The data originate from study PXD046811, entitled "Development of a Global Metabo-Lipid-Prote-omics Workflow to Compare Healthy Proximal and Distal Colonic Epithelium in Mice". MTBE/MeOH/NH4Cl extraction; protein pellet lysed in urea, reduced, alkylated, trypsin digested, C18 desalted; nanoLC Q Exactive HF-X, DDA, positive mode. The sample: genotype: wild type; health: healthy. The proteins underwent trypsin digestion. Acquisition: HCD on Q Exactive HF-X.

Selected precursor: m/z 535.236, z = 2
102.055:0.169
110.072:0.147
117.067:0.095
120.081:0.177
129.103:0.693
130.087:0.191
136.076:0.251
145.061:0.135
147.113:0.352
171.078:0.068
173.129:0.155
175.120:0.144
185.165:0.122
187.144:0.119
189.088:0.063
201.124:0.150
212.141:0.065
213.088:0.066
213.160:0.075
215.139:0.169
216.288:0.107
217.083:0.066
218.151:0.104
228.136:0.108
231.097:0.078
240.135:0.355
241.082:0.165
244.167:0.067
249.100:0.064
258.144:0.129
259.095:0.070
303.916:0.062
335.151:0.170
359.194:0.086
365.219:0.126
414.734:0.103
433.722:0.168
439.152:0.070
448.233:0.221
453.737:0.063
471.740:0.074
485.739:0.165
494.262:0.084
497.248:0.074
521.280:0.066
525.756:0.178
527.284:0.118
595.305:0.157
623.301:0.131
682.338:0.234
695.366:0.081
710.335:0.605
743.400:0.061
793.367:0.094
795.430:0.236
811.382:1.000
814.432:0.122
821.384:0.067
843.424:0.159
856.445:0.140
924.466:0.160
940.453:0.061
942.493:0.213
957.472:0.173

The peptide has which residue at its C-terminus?
That is arginine (R).

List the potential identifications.
1. EEESFIC(+57.02)R [99%]

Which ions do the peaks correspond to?
mz,ion
102.055,a1
120.081,imm F
175.120,y1
231.097,a2
241.082,b2-18
259.095,b2
335.151,y2
448.233,y3
595.305,y4
682.338,y5
793.367,y6-18
811.382,y6
Another precursor seems to contribute: GSLTSEEFAK, 2+, precursor 534.76. Ions: b2 145.061, y1 147.113, y2 218.151, b3 258.144, b4 359.194, y3 365.219, y4 494.262, y6 710.335